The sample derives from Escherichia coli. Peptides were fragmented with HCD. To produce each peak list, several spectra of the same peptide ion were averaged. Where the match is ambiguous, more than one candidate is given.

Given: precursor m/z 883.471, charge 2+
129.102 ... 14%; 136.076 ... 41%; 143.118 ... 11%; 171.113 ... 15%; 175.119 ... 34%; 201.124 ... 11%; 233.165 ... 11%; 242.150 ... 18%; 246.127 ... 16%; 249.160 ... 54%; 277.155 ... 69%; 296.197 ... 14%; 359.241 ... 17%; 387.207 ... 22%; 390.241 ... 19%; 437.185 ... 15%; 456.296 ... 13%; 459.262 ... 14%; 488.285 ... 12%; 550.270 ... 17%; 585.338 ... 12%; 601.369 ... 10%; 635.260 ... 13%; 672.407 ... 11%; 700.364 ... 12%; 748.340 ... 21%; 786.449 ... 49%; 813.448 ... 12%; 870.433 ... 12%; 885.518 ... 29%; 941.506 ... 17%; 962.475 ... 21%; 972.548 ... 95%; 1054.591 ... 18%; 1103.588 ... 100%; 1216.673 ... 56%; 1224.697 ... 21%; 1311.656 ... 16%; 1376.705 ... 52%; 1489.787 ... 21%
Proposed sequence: LYLC(cam)LMSVNALEAIR
Estimated confidence: 0.99
Close rivals: none close
Modified residues: carbamidomethylation on C4
Molecular formula: C78H132N20O22S2
Cleavages seen: 12 of 14
Protein match: Ribonucleoside-diphosphate reductase 1 subunit beta (nrdB, P69924)
Protein positions: 194-208
Organism: Escherichia coli
Ion assignments: 136.076 imm(Y), 175.119 y1, 249.160 a2, 277.155 b2, 359.241 y3, 387.207 int. LC(cam)L, 390.241 b3, 437.185 int. YLC(cam), 488.285 y4, 550.270 b4, 601.369 y5, 672.407 y6, 786.449 y7, 885.518 y8, 972.548 y9, 1103.588 y10, 1216.673 y11, 1376.705 y12, 1489.787 y13